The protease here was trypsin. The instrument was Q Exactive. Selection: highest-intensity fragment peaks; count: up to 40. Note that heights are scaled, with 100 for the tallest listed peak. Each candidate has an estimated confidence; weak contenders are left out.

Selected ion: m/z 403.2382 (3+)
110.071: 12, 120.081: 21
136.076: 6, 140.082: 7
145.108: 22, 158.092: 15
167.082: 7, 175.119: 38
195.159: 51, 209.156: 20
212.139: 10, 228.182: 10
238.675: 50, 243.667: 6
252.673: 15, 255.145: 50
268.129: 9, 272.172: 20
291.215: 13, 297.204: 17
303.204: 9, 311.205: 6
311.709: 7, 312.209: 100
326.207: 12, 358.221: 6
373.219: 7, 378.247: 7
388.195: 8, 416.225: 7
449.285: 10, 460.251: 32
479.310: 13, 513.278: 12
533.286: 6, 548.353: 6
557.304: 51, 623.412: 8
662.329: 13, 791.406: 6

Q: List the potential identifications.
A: [iTRAQ4plex]-K[iTRAQ4plex]SFPSTPR
Confidence: very high

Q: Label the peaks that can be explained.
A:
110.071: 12 none, 120.081: 21 immonium F
136.076: 6 none, 140.082: 7 none
145.108: 22 whole tag, 158.092: 15 y1-NH3
167.082: 7 none, 175.119: 38 y1
195.159: 51 none, 209.156: 20 b1^2
212.139: 10 none, 228.182: 10 none
238.675: 50 none, 243.667: 6 b2-H2O^2
252.673: 15 b2^2, 255.145: 50 y2-NH3
268.129: 9 none, 272.172: 20 y2
291.215: 13 none, 297.204: 17 none
303.204: 9 none, 311.205: 6 none
311.709: 7 none, 312.209: 100 none
326.207: 12 b3^2, 358.221: 6 none
373.219: 7 y3, 378.247: 7 none
388.195: 8 none, 416.225: 7 none
449.285: 10 none, 460.251: 32 y4
479.310: 13 none, 513.278: 12 none
533.286: 6 none, 548.353: 6 none
557.304: 51 y5, 623.412: 8 a3
662.329: 13 none, 791.406: 6 y7